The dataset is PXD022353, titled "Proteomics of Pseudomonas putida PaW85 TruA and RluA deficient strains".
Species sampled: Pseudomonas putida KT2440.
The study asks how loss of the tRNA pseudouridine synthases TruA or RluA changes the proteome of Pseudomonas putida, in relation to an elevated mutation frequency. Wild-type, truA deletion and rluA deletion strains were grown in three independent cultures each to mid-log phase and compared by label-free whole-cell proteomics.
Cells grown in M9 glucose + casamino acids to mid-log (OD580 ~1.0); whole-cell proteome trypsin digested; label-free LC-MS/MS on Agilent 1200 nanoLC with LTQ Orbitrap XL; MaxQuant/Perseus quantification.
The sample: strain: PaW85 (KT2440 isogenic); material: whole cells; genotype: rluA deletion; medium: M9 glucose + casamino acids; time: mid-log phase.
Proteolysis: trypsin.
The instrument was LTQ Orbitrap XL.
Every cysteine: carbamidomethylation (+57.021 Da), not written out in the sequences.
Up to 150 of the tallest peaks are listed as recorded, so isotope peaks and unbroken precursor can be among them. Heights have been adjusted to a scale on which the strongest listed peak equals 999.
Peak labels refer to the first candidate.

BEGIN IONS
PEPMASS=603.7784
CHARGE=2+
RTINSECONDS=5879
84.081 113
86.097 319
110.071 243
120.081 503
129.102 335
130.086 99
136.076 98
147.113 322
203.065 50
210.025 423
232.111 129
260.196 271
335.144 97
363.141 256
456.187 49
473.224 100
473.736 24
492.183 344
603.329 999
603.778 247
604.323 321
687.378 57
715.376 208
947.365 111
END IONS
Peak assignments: 492.18 (b5), 129.10 (y1-H2O), 147.11 (y1), 86.10 (immonium L/I), 260.20 (y2), 363.14 (b4), 603.78 (p^2+), 110.07 (immonium H), 715.38 (y6), 84.08 (immonium K-NH3), 947.37 (b9), 130.09 (y1-NH3), 335.14 (a4), 456.19 (internal PGWD)
Peptide candidates:
  AN(-nh3)GHEPGWDIK 35%
Neutral mass: 1205.542 Da